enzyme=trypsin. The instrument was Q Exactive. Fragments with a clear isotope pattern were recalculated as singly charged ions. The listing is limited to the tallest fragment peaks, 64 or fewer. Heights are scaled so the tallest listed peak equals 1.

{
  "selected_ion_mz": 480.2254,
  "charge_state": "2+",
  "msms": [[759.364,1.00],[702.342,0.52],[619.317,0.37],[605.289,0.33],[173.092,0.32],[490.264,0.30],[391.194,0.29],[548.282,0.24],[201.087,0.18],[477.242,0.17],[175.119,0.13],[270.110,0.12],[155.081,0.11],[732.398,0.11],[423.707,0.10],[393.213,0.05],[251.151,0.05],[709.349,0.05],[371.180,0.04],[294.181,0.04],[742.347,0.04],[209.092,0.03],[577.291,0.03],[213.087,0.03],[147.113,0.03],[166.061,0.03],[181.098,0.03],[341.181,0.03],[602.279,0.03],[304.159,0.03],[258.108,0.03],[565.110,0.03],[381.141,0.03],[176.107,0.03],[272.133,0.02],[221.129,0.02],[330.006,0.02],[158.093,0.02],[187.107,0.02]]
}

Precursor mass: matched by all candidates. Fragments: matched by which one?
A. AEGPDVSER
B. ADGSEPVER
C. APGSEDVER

The answer is AEGPDVSER, option A. The b and y ion matches total 9 for A, 2 for B and 2 for C.

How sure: 99%
Marked peaks: [(759.364, "y7"), (702.342, "y6"), (605.289, "y5"), (173.092, "a2"), (490.264, "y4"), (391.194, "y3"), (201.087, "b2"), (175.119, "y1"), (270.110, "internal-GPD"), (155.081, "internal-GP"), (371.180, "y7-H2O++"), (213.087, "internal-PD"), (304.159, "y2"), (258.108, "b3"), (158.093, "y1-NH3"), (187.107, "internal-VS")]